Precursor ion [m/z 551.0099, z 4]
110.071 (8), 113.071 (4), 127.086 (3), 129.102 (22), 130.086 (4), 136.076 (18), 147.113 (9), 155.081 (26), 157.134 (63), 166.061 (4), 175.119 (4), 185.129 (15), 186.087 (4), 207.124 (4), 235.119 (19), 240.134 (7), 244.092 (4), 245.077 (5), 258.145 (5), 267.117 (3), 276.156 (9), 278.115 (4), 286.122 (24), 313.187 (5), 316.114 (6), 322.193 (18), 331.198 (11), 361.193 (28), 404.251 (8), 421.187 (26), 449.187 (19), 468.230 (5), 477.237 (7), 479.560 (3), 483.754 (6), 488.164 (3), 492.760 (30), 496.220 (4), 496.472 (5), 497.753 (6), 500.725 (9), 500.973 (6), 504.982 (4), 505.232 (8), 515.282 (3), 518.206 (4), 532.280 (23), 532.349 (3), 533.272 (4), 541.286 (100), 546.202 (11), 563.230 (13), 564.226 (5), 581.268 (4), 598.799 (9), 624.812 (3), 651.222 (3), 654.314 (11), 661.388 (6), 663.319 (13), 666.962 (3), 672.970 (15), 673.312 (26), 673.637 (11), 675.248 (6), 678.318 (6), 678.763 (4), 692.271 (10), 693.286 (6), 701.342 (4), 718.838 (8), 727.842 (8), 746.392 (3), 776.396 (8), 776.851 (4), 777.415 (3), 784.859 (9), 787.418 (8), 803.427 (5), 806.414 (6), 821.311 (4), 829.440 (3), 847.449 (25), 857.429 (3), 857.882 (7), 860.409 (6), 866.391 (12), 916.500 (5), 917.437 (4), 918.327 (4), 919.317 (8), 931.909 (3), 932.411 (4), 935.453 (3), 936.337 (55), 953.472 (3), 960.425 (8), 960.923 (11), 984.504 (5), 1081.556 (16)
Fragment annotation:
147.113  y1
276.156  y2
404.251  y3
532.349  y4
661.388  y5
331.198  y5 2+
847.449  y7
984.504  y8
492.760  y8 2+
1081.556  y9
541.286  y9 2+
361.193  y9 3+
598.799  y10 2+
663.319  y11 2+
727.842  y12 2+
784.859  y13 2+
866.391  y14 2+
931.909  y15 2+
960.425  y16 2+
672.970  y17 3+
504.982  y17 4+
185.129  b2
129.102  y1-H2O
130.086  y1-NH3
258.145  y2-H2O
322.193  y5-H2O 2+
829.440  y7-H2O
483.754  y8-H2O 2+
532.280  y9-H2O 2+
654.314  y11-H2O 2+
718.838  y12-H2O 2+
857.882  y14-NH3 2+
157.134  a2
127.086  int. PG-CO
155.081  int. PG
207.124  int. PH-CO
235.119  int. PH
244.092  int. NE
245.077  int. ED
278.115  int. YN
286.122  int. PGM
316.114  int. ADE
449.187  int. PGMY
488.164  int. NEED
515.282  int. EKKE
563.230  int. PGMYN
678.318  int. PHADEK
692.271  int. PGMYNE
110.071  imm. H
136.076  imm. Y
505.232  y17 4+ M+1
932.411  y15 2+ M+1
960.923  y16 2+ M+1
Interpretation: AIPGMYNEEDPHADEKKEK
Reliability: 99%
Modifications: none
Theoretical neutral mass: 2200.0106 Da
Precursor error: -0.1 ppm
Matched intensity: 68%
Bond coverage: 16 of 18
From protein: Alpha-1,4 glucan phosphorylase (TGME49_310670, S8EYF4)
Protein's organism: Toxoplasma gondii
Neutral mass: 2200.010 Da
Stretches of unproven order: A1-I2, A13-D14

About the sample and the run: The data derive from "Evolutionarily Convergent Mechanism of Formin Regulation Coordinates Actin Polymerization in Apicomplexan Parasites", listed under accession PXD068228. Organism(s): Toxoplasma gondii ME49. Experimental condition: strain: ME49; extract: in-gel tryptic digest. Proteins were proteolysed with trypsin. Source instrument: Orbitrap Eclipse.